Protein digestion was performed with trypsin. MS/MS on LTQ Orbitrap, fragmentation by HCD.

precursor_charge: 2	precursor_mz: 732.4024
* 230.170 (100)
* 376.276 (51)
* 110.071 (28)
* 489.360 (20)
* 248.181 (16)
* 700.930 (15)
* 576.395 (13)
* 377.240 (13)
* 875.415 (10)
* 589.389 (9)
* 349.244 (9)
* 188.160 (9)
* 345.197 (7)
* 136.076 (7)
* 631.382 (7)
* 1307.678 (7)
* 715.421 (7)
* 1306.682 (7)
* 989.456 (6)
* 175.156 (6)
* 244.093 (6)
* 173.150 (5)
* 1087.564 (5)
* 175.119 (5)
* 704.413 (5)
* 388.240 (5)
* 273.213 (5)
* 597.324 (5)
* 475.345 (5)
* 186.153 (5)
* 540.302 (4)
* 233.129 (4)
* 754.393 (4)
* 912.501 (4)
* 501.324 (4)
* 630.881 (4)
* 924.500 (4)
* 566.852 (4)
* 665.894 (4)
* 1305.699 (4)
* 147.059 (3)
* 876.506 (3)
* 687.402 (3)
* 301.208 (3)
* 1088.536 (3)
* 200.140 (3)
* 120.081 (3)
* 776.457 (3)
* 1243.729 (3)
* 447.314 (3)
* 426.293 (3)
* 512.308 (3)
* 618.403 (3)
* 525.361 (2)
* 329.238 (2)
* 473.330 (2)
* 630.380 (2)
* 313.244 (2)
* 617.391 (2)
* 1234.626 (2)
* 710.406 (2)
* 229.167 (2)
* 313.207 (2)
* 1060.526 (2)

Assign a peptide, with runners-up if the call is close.
(tmt)-FYGYDNVK(tmt) (0.99)

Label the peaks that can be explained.
376.276 -> y1 +K(tmt); 475.345 -> y2 +V; 589.389 -> y3 +N; 704.413 -> y4 +D; 924.500 -> y6 +GY; 1087.564 -> y7 +Y; 377.240 -> b1 +(tmt)-F; 540.302 -> b2 +Y; 597.324 -> b3 +G; 875.415 -> b5 +YD; 989.456 -> b6 +N; 1088.536 -> b7 +V; 349.244 -> a1; 512.308 -> a2; 1060.526 -> a7; 120.081 -> Imm-F; 136.076 -> Imm-Y; 230.170 -> whole tag

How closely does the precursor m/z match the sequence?
The mass error is +2.8 ppm, as the calculated m/z is 732.4004.

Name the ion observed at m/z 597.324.
m/z 597.324 is due to b3, that is, the first 3 residues (FYG), charge 1+.